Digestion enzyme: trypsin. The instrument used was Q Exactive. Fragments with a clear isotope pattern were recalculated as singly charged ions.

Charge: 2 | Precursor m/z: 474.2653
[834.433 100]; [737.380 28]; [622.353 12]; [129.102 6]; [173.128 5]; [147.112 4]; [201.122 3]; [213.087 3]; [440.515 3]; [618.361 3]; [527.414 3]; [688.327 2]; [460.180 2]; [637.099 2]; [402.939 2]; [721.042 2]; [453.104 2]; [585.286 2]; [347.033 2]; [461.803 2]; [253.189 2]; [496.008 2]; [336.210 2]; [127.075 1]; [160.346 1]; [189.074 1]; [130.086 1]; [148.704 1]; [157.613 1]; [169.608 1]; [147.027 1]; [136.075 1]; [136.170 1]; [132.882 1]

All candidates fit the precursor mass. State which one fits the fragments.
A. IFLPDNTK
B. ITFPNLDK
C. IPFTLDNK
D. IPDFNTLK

D fits best. Matches (b and y ions) = 2 for A, 2 for B, 3 for C and 5 for D.

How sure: confident
Peak identities:
834.433	y7+
737.380	y6+
622.353	y5+
129.102	y1-H2O+
147.112	y1+
213.087	internal-PD
688.327	b6+
130.086	y1-NH3+